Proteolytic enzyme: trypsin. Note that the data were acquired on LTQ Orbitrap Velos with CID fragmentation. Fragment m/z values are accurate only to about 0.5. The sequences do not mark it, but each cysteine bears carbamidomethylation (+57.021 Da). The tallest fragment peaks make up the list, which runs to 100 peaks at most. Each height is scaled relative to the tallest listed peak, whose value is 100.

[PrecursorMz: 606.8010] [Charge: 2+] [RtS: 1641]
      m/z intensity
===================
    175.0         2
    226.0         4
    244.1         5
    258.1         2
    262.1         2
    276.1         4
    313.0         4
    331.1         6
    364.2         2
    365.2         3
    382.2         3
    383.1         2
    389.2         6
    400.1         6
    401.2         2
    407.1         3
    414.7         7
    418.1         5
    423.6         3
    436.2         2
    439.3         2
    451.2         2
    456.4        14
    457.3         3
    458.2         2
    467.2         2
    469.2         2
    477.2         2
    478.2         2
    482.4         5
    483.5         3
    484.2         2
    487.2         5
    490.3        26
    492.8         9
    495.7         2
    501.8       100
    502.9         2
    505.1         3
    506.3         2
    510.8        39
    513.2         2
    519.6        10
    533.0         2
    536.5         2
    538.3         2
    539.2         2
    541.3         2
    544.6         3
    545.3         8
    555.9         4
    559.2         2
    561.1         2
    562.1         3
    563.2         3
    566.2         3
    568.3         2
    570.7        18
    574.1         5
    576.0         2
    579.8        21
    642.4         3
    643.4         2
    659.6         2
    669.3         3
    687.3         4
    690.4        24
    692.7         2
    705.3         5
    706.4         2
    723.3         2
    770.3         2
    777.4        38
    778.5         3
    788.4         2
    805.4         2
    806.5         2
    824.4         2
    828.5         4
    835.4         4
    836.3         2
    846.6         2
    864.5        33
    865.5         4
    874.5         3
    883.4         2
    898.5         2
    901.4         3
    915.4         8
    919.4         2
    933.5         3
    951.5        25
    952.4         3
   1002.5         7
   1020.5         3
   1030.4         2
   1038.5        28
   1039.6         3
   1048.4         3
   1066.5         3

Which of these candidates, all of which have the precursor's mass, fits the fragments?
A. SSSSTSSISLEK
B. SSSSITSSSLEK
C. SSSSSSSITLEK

C
Matched b and y ion counts: 12 for A, 11 for B and 16 for C.

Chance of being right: 0.99
Annotation: 276.1 = y2, 389.2 = y3, 490.3 = y4, 690.4 = y6, 777.4 = y7, 864.5 = y8, 951.5 = y9, 1038.5 = y10, 519.6 = y10++, 723.3 = b8, 824.4 = b9, 1066.5 = b11, 258.1 = y2-H2O, 933.5 = y9-H2O, 1020.5 = y10-H2O, 510.8 = y10-H2O++, 244.1 = b3-H2O, 331.1 = b4-H2O, 418.1 = b5-H2O, 505.1 = b6-H2O, 705.3 = b8-H2O, 919.4 = b10-H2O, 1048.4 = b11-H2O, 706.4 = b8-H2O isotope, 778.5 = y7 isotope, 865.5 = y8 isotope, 952.4 = y9 isotope, 1039.6 = y10 isotope